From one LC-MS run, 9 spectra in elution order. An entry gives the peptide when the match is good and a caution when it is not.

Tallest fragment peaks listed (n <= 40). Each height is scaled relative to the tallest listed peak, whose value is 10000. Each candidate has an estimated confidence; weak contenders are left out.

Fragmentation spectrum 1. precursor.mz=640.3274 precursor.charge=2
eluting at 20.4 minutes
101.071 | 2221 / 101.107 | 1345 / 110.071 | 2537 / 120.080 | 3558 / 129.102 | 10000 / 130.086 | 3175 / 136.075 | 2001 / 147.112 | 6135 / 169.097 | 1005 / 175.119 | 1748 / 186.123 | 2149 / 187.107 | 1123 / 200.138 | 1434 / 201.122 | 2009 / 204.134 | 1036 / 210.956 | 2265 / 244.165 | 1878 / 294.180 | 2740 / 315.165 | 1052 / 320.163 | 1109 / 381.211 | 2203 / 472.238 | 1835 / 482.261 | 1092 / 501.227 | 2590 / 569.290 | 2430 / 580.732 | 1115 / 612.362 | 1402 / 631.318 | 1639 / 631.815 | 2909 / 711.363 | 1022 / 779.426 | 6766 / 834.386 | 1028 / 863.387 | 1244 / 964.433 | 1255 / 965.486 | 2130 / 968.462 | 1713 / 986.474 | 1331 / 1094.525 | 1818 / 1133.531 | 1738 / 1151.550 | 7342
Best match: no confident match

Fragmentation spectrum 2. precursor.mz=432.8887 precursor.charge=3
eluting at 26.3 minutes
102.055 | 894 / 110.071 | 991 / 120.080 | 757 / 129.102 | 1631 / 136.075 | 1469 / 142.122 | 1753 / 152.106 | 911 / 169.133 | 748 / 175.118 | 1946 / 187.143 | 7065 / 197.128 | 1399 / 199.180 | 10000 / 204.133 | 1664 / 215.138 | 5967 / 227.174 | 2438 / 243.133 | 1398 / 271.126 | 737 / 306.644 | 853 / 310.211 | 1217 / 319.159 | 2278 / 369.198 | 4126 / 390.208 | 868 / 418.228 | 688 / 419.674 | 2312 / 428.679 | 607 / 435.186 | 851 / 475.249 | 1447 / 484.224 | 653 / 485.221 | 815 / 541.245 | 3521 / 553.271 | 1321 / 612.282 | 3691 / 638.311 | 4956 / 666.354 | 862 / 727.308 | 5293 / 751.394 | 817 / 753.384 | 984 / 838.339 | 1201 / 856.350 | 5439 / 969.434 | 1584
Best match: LTIIEN[+0.9840]AGDGHR - very high
Formula: C54H89N17O20 | Theoretical neutral mass: 1295.6470 Da | Matched intensity: 73% | Bonds covered: 9 of 11 | Order not shown by the fragments: L1-T2, G10-H11
Peak labels:
- 199.18: int. II-CO
- 187.14: a2
- 215.14: b2
- 856.35: y8
- 727.31: y7
- 369.20: y3
- 612.28: y6
- 541.25: y5
- 227.17: int. II
- 419.67: y8-H2O++
- 175.12: y1
- 969.43: y9
- 197.13: b2-H2O
- 243.13: int. IE
- 310.21: b3-H2O
- 838.34: y8-H2O
- 110.07: H immonium
- 102.06: E immonium
- 306.64: y6++
- 485.22: y9++
- 271.13: y5++
- 484.22: y4
- 428.68: y8++

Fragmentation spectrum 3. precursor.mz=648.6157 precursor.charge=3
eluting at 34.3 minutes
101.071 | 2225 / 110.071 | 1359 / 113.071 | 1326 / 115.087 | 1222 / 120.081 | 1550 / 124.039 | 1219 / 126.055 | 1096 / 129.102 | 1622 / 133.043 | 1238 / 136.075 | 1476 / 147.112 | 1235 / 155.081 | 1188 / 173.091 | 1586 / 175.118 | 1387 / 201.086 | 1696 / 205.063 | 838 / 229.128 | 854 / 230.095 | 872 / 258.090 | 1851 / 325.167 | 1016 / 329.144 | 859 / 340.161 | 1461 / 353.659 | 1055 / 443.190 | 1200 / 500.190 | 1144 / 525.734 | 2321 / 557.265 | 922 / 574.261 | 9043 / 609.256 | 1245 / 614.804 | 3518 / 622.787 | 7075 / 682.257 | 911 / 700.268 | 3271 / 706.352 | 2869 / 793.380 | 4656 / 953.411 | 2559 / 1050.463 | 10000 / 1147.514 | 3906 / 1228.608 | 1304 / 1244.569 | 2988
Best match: AEQGGPC[+57.0215]PPPC[+57.0215]SGPFTER - moderate
Peak labels:
- 1050.46: y9
- 574.26: y10++
- 622.79: y11++
- 793.38: y7
- 1147.51: y10
- 700.27: b7
- 1244.57: y11
- 706.35: y6
- 953.41: y8
- 525.73: y9++
- 101.07: Q immonium
- 258.09: int. PC[+57.0215]
- 201.09: b2
- 173.09: a2
- 120.08: F immonium
- 340.16: int. QGGP
- 175.12: y1
- 133.04: C(cam) immonium
- 443.19: b5
- 155.08: int. GP
- 325.17: y5++
- 682.26: b7-H2O
- 230.10: int. PC[+57.0215]-CO
- 329.14: b3

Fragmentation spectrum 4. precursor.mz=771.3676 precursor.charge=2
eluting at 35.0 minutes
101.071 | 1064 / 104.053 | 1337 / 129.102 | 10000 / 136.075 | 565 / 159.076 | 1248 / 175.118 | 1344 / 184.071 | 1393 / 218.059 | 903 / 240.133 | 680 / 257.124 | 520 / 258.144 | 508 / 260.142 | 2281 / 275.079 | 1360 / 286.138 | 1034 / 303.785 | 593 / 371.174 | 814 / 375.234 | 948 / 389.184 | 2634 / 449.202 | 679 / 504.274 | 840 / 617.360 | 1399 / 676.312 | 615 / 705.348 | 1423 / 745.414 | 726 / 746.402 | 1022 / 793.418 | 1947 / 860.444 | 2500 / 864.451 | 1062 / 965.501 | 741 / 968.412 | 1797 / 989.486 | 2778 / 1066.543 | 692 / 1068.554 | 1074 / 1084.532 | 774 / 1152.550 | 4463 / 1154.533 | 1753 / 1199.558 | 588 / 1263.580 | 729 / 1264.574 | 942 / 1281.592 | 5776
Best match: MKEYENEIESLR isolated at M+1 - very high
Formula: C65H105N17O24S | Theoretical neutral mass: 1539.7239 Da | Matched intensity: 52% | Bonds covered: 10 of 11 | Order not shown by the fragments: S10-L11
Peak labels:
- 1281.59: y10
- 1152.55: y9
- 989.49: y8
- 389.18: b3
- 860.44: y7
- 260.14: b2
- 705.35: y11++
- 617.36: y5
- 175.12: y1
- 104.05: M immonium
- 746.40: y6
- 375.23: y3
- 1264.57: y10-NH3
- 504.27: y4
- 371.17: b3-H2O
- 1263.58: y10-H2O
- 240.13: int. KE-H2O
- 136.08: Y immonium
- 258.14: int. KE

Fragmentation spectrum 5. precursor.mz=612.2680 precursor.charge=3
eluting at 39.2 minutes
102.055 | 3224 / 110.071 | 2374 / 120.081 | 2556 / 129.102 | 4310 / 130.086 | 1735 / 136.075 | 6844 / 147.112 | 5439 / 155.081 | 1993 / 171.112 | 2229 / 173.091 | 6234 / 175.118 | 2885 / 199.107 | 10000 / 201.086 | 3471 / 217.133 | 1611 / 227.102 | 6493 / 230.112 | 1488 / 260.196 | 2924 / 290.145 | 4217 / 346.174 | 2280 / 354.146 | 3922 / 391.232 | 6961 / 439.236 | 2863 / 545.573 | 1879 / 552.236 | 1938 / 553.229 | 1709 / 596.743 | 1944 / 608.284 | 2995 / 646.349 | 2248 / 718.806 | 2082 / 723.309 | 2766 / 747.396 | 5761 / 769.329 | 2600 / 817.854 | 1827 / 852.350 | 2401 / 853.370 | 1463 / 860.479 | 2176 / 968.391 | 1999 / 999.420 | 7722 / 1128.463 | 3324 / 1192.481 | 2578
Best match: AQ[+0.9840]PTMISHDDSVFDDR - high
Formula: C76H115N21O30S | Theoretical neutral mass: 1833.7839 Da | Matched intensity: 31% | Bonds covered: 10 of 15 | Order not shown by the fragments: A1-Q2, M5-I6, D10-V12, F13-D14
Peak labels:
- 173.09: a2
- 290.15: y2
- 201.09: b2
- 175.12: y1
- 769.33: y13++
- 1192.48: y10
- 120.08: F immonium
- 110.07: H immonium
- 718.81: y12++
- 968.39: y8
- 596.74: y10++
- 552.24: y4
- 545.57: y14+++
- 817.85: y14++
- 553.23: y9++
- 853.37: y7

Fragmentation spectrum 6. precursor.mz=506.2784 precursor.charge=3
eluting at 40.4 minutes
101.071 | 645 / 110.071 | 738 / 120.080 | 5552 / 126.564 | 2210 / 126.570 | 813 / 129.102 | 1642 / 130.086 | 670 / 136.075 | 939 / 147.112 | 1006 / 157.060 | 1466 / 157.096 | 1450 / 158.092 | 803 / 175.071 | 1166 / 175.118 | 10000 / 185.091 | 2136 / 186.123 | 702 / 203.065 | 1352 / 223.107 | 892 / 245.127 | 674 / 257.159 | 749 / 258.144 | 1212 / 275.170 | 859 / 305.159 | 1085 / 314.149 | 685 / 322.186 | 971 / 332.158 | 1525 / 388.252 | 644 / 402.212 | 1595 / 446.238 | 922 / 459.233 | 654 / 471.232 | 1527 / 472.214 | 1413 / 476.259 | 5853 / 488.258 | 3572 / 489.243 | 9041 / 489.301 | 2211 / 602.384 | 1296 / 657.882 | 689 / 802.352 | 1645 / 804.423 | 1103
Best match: SDALK[+57.0215]DDIITLQK - moderate
Peak labels:
- 489.30: y4
- 802.35: b7
- 129.10: y1-H2O
- 203.07: b2
- 602.38: y5
- 258.14: y2-NH3
- 175.07: a2
- 147.11: y1
- 275.17: y2
- 257.16: y2-H2O
- 657.88: y11++
- 130.09: y1-NH3
- 101.07: Q immonium
- 388.25: y3

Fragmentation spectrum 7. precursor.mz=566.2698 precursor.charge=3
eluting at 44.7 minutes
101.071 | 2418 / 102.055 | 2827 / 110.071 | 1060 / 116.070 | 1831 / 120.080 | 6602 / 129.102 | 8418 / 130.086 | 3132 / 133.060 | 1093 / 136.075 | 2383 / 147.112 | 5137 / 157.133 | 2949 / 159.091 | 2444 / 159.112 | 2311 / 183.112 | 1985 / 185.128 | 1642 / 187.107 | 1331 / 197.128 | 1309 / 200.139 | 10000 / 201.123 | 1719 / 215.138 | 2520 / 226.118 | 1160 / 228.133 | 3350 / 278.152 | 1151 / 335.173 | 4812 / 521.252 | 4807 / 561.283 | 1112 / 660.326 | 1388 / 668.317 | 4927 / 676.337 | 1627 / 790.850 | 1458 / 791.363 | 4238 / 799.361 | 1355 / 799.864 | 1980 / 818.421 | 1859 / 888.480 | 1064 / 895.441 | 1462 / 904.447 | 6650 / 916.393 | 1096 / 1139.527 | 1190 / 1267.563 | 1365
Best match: no peptide assigned

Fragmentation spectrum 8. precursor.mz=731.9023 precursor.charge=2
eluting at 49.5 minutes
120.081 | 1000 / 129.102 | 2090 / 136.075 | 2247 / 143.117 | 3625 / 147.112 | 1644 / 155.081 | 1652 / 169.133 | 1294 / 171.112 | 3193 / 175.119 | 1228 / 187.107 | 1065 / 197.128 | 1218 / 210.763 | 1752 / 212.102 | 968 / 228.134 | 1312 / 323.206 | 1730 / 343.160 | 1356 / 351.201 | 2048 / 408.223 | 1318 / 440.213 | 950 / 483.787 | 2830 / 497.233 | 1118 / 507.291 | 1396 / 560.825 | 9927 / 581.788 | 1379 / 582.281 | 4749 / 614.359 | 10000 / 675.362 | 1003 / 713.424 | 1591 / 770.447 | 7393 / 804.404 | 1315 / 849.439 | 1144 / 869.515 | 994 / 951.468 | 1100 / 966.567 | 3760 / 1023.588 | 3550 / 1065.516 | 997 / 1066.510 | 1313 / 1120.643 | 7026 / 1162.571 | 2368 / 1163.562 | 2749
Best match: GIGDPGPVGVP[+15.9949]GIVGR - moderate
Peak labels:
- 614.36: y6
- 560.83: y12++
- 770.45: y8
- 1120.64: y12
- 966.57: y10
- 143.12: a2
- 1023.59: y11
- 171.11: b2
- 483.79: y10++
- 351.20: int. PGPV
- 155.08: int. PG
- 713.42: y7
- 507.29: int. PGPVGV
- 343.16: b4
- 408.22: int. PGPVG
- 228.13: b3
- 169.13: int. PV-CO
- 175.12: y1
- 197.13: int. PV
- 849.44: b10
- 497.23: b6
- 869.52: y9
- 440.21: b5

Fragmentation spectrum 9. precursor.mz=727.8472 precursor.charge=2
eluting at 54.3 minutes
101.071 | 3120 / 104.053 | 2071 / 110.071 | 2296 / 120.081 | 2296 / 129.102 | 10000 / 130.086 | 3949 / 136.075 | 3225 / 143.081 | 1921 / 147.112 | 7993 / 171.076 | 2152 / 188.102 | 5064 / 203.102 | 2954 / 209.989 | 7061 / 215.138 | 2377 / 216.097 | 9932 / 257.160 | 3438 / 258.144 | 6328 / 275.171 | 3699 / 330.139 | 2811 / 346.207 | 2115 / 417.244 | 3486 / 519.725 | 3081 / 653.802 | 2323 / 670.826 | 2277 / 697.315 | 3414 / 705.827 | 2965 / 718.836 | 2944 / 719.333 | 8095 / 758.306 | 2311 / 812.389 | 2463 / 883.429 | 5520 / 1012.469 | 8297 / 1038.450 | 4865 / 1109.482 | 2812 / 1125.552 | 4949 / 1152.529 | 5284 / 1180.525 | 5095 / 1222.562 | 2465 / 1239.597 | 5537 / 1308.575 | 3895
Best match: NTNLEAMLEAAQK plus a sodium ion in place of a proton (+21.982 Da), site not determined - high
Peak labels:
- 129.10: y1-H2O
- 216.10: b2
- 1012.47: y9
- 719.33: precursor-NH3++
- 147.11: y1
- 258.14: y2-NH3
- 1239.60: y11
- 883.43: y8
- 1152.53: a11
- 1180.53: b11
- 188.10: a2
- 1125.55: y10
- 1038.45: b9
- 130.09: y1-NH3
- 1308.58: b12
- 275.17: y2
- 417.24: y4
- 257.16: y2-H2O
- 101.07: Q immonium
- 718.84: precursor-H2O++
- 1109.48: b10
- 330.14: b3
- 1222.56: y11-NH3
- 812.39: y7
- 670.83: y12++
- 346.21: y3
- 104.05: M immonium
- 143.08: int. AA

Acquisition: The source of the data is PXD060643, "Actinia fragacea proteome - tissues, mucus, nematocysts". Species of origin: Actinia fragacea. Conditions of this sample: extract: SDT buffer protein extract, trypsin digest. Digestion was done with trypsin. Measured on Q Exactive HF (HCD).